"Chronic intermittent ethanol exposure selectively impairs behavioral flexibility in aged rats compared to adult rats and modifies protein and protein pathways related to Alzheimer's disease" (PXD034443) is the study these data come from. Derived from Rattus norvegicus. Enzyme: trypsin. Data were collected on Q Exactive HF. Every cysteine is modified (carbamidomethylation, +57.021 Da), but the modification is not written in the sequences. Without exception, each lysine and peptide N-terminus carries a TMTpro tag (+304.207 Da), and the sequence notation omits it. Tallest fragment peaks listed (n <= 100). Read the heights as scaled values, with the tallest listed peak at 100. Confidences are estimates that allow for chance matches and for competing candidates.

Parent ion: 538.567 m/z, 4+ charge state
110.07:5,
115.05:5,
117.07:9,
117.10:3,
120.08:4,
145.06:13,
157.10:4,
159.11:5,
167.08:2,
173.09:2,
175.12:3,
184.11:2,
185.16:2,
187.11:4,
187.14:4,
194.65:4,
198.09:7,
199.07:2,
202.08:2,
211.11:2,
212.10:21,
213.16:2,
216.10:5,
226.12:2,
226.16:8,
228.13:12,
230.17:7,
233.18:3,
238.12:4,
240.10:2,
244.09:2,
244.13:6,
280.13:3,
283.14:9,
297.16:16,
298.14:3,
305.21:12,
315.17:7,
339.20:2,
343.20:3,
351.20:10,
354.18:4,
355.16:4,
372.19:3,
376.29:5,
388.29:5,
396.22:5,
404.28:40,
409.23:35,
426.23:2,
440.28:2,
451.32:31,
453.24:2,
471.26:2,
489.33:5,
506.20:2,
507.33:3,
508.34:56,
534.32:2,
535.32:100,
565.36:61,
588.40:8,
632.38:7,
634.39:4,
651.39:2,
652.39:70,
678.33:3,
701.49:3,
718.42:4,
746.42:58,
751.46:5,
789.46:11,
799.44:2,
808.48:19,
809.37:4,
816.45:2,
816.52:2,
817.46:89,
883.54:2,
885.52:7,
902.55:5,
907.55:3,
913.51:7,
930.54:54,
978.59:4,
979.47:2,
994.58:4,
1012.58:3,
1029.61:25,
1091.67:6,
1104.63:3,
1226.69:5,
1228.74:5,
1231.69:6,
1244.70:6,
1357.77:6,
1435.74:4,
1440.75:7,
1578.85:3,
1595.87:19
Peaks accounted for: y1 (451.32), y1++ (226.16), y2 (508.34), y3 (565.36), y4 (652.39), y5 (751.46), y6 (808.48), y7 (907.55), y8 (994.58), b1 (404.28), b2 (535.32), b3 (632.38), b4 (746.42), b5 (817.46), b6 (930.54), b7 (1029.61), b9 (1244.70), y4-H2O (634.39), y9-H2O (1104.63), b5-H2O (799.44), b6-NH3 (913.51), b7-NH3 (1012.58), b9-H2O (1226.69), a1 (376.29), a2 (507.33), a4 (718.42), a5 (789.46), a6 (902.55), internal-GG (115.05), internal-SG-CO (117.07), internal-SG (145.06), internal-VG (157.10), internal-SV-CO (159.11), internal-PN-CO (184.11), internal-IV-CO (185.16), internal-SV (187.11), internal-QS-H2O (198.09), internal-SGG (202.08), internal-PN (212.10), internal-IV (213.16), internal-QS (216.10), internal-SVG-H2O (226.12), internal-VQ (228.13), internal-SVG (244.13), internal-PNA (283.14), internal-VQS-H2O (297.16), internal-VQS (315.17), internal-SVGV (343.20), internal-QSVG (372.19), internal-PNAI (396.22), whole tag (305.21)
Assignment: VMPNAIVQSVGVSGGK
How sure: secure
PTMs: only the fixed ones; Intensity explained: 79%; Bonds covered: 15 of 15; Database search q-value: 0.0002; From protein: Apoptosis-inducing factor 1, mitochondrial (Aifm1, Q9JM53); Residues: 362-377; Organism: Rattus norvegicus; Measured neutral mass: 2150.239 Da